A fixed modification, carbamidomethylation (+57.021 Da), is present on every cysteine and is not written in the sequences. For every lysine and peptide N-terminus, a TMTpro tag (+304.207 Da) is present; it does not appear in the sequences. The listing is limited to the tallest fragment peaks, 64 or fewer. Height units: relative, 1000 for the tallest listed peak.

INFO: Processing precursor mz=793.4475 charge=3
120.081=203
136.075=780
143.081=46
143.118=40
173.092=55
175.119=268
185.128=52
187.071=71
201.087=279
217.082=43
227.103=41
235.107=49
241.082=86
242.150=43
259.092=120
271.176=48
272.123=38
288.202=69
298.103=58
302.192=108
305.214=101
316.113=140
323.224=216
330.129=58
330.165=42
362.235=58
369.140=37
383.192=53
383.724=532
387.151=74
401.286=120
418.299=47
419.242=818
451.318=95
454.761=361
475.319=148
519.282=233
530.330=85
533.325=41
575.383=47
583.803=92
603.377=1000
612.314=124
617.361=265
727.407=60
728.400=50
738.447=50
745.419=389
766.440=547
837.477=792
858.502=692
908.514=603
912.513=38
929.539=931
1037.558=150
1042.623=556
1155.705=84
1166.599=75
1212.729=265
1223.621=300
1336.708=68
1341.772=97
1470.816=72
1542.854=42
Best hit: GLQYAAQ[Deamidated]EGLLALQSELLR (99%)
Mods: deamidation on Q7; Formula: C100[13C]7H177N25[15N]2O33; Calculated mass: 2377.3178 Da; Mass error: +1.2 ppm; Bonds covered: 18 of 18; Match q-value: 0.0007; Protein match: Lipopolysaccharide-binding protein (LBP, P18428)
Fragment assignments: 175.119 -> y1, 288.202 -> y2, 401.286 -> y3, 530.330 -> y4, 617.361 -> y5, 745.419 -> y6, 858.502 -> y7, 929.539 -> y8, 1042.623 -> y9, 1155.705 -> y10, 1212.729 -> y11, 1341.772 -> y12, 1470.816 -> y13, 362.235 -> b1, 475.319 -> b2, 603.377 -> b3, 766.440 -> b4, 837.477 -> b5, 908.514 -> b6, 1037.558 -> b7, 1166.599 -> b8, 1223.621 -> b9, 1336.708 -> b10, 271.176 -> y2-NH3, 727.407 -> y6-H2O, 912.513 -> y8-NH3, 575.383 -> a3, 738.447 -> a4, 143.081 -> int(AA), 173.092 -> int(AQ[Deamidated]-CO), 185.128 -> int(LA), 187.071 -> int(EG), 201.087 -> int(AQ[Deamidated]), 217.082 -> int(SE), 235.107 -> int(YA), 241.082 -> int(Q[Deamidated]E-H2O), 242.150 -> int(LQ), 259.092 -> int(Q[Deamidated]E), 272.123 -> int(AAQ[Deamidated]), 298.103 -> int(Q[Deamidated]EG-H2O), 316.113 -> int(Q[Deamidated]EG), 330.129 -> int(AQ[Deamidated]E), 330.165 -> int(SEL), 387.151 -> int(AQ[Deamidated]EG), 136.075 -> imm(Y), 305.214 -> whole tag

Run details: Biological source: Homo sapiens. The protein sample was treated with trypsin for digestion. Acquisition: HCD on Orbitrap Exploris 480.